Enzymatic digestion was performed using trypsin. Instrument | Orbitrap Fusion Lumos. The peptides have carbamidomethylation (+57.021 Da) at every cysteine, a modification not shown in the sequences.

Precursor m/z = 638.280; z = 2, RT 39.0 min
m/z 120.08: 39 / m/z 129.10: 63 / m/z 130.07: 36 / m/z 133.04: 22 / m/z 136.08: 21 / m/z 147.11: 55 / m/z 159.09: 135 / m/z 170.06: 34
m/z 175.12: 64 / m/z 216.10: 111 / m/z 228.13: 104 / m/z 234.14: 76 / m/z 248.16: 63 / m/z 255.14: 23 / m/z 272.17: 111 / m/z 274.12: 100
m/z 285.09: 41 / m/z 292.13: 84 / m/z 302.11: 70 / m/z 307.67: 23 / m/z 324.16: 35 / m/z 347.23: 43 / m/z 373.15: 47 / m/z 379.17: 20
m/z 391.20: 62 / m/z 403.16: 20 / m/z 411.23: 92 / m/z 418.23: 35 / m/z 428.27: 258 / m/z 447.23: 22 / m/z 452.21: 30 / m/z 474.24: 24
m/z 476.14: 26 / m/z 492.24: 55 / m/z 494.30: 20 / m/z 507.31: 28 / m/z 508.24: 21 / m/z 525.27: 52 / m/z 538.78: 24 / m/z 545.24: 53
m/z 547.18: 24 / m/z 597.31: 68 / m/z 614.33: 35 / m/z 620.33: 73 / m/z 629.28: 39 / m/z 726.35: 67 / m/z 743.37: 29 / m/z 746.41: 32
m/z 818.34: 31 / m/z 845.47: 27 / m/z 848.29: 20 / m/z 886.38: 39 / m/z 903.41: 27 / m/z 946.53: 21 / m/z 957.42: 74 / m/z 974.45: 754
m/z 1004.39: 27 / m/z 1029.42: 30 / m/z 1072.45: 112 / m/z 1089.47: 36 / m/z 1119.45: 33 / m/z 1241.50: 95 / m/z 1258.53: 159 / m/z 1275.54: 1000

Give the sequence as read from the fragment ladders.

Precursor m/z 638.280, charge 2+, neutral mass 1274.545 Da.

The y ions, taken from the C-terminus, build up from water plus a proton (19.018):
y1 175.12: +156.10 = R
y2 272.17: +97.05 = P
y3 428.27: +156.10 = R
y(n) 614.33: +186.06 = a gap that could be W, or A + D, or E + G
y(n) 743.37: +129.04 = E
y(n) 903.41: +160.04 = C(+57.02)
y(n) 974.45: +71.04 = A
y(n) 1089.47: +115.02 = D
Delta mass, final y ion to intact peptide (MH+): 186.08 = W

From the N-terminus, the b series, with one proton (1.007) as its origin:
b2 302.11: +301.10 = a gap that could be D + W
b3 373.15: +71.04 = A
b(n) 848.29: +475.14 = residues not identified by this step
b(n) 1004.39: +156.10 = R
Taking water and the last b ion from MH+ leaves 253.15 = a gap that could be P + R

Partial sequence: WDACE<gap 186.06>RPR.

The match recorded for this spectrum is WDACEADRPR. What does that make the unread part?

AD weighs 186.064, for the gap of 186.06.
Whole peptide: calculated 1274.546 Da, measured 1274.545.

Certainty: firm, 99%
Identified fragments: 974.45: y8 | 428.27: y3 | 159.09: imm W | 1072.45: y9-NH3 | 272.17: y2 | 274.12: a2 | 957.42: y8-NH3 | 302.11: b2 | 597.31: y5-NH3 | 726.35: y6-NH3 | 175.12: y1 | 545.24: y9++ | 373.15: b3 | 629.28: p-H2O++ | 886.38: y7-NH3 | 1089.47: y9 | 614.33: y5 | 452.21: y7++ | 743.37: y6 | 1004.39: b8 | 903.41: y7 | 476.14: internal-DACE | 307.67: y5++ | 255.14: y2-NH3 | 133.04: imm C(cam) | 848.29: b7